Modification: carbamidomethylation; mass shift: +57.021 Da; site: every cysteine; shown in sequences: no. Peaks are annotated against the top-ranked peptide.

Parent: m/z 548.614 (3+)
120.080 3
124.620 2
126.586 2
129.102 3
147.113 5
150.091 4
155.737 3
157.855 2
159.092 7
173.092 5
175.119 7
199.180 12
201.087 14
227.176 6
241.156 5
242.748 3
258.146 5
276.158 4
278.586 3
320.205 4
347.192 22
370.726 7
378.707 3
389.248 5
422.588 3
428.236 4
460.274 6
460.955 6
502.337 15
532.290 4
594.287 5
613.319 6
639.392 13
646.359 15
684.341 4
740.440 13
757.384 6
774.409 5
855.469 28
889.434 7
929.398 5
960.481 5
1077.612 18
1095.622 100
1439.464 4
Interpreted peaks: y1 +K (147.113), y2 +E (276.158), y3 +A (347.192), y4 +I (460.274), y5 +W (646.359), y6 +Q (774.409), y7 +D (889.434), y8 +A (960.481), b2 +LL (227.176), b6 (613.319), y1-H2O (129.102), y2-H2O (258.146), y6-NH3 (757.384), y6-H2O++ (378.707), a2 (199.180), imm(W) (159.092)
Candidates:
- LLAEADAADQWIAEK (prob. 0.99)
Cleavages seen: 10 of 14; Measured neutral mass: 1642.820 Da; Residues the ladder does not order: A3-D6

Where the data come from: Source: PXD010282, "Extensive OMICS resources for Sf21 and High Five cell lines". The study covers Spodoptera frugiperda and Trichoplusia ni. The sample: strain: High Five; material: cells; extract: tryptic peptides, high pH reversed-phase prefractionated; method: MaxQuant Andromeda peak list, HCD FTMS. For digestion, trypsin was used. Peaks come from MaxQuant's processed lists, in which most multiply charged fragments are given as 1+.